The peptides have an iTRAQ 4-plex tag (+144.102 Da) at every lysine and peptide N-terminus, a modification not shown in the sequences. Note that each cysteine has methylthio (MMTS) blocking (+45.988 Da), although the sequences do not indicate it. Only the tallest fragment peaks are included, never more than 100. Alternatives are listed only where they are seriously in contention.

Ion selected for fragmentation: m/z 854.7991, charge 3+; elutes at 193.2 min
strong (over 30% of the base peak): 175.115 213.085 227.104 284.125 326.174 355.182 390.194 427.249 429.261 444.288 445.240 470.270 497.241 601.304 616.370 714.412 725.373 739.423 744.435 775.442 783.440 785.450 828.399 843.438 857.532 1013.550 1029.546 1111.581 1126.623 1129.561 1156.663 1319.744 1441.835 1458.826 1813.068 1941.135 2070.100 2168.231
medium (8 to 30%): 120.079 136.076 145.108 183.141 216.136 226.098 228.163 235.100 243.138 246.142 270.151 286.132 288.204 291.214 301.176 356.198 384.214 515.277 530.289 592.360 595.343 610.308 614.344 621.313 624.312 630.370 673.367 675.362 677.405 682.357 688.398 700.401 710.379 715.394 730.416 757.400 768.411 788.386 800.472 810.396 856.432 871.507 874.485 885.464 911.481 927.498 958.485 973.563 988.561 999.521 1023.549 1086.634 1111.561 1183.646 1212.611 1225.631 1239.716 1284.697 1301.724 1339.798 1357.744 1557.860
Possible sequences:
1) VPEMLENATIYALDLGALIAGSR isolated at M+1 (good)
Chemical formula: C111[13C]3H189N28[15N]O35S
Theoretical neutral mass: 2560.3693 Da
Intensity explained: 21%
Backbone bonds with an ion: 10 of 22
Neutral mass: 2561.375 Da (M+1 peak)
Peak labels: 136.076 -> imm(Y), 145.108 -> cleaved tag, 175.115 -> y_1, 429.261 -> y_9^2+, 470.270 -> b_3, 601.304 -> b_4, 616.370 -> y_6, 744.435 -> y_8, 843.438 -> b_6, 857.532 -> y_9, 1111.561 -> b_9-H2O, 1129.561 -> b_9, 1156.663 -> y_12, 1225.631 -> b_10-NH3, 1301.724 -> y_13-H2O, 1319.744 -> y_13

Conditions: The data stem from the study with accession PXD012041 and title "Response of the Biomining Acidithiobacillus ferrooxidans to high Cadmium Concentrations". The biological material was derived from Acidithiobacillus ferrooxidans ATCC 53993. Experimental condition: strain: ATCC 53993; material: cells; itraq mix: control (114), adapted to 100 mM CdSO4 (115), 60 min shock in 75 mM CdSO4 (116). Enzyme: trypsin. The spectra were recorded on TripleTOF 5600.